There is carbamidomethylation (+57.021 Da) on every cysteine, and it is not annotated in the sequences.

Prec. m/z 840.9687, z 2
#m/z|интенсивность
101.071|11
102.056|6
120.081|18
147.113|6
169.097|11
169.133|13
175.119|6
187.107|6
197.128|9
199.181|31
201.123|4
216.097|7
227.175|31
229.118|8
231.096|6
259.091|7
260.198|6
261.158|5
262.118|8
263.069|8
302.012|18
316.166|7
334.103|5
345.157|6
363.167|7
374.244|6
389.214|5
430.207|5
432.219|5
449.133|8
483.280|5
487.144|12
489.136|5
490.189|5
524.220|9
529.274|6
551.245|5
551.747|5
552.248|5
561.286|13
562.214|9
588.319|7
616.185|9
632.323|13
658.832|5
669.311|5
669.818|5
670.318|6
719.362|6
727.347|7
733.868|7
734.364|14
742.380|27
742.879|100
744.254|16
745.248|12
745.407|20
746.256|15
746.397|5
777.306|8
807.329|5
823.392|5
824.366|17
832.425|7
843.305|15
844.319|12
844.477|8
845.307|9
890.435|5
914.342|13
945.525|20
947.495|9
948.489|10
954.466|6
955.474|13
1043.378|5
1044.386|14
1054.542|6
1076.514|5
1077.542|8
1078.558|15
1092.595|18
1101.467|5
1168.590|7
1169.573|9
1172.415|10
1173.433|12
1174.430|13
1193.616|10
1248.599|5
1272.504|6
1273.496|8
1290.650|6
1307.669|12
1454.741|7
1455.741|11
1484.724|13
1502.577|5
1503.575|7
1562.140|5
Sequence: LLFNTFTVLAGEDLK
Estimated probability: 0.99
Mass error: +5.6 ppm
Explained intensity: 25%
Cleavages seen: 10 of 14
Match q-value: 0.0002
Protein: Titin (TTN, Q8WZ42)
Taxon: Homo sapiens
Observed mass: 1679.923 Da
Annotated peaks:
y1: 147.113
y2: 260.198
y5: 561.286
y6: 632.323
y7: 745.407
y8: 844.477
y9: 945.525
y10: 1092.595
y12: 1307.669
y13: 1454.741
b2: 227.175
b3: 374.244
y11-H2O++: 588.319
y12-NH3: 1290.650
y13-NH3++: 719.362
a2: 199.181
FNT-H2O internal: 345.157
FNT internal: 363.167
E immonium: 102.056
F immonium: 120.081
y13 isotope: 1455.741

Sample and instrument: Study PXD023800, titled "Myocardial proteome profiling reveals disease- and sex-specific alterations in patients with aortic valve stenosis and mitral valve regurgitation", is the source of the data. The sample was sourced from Homo sapiens. Conditions of this sample: run type: pooled QC; method: Q Exactive HF-X, label-free data-dependent acquisition, unfractionated. Protein cleavage by trypsin. Fragmentation mode: HCD.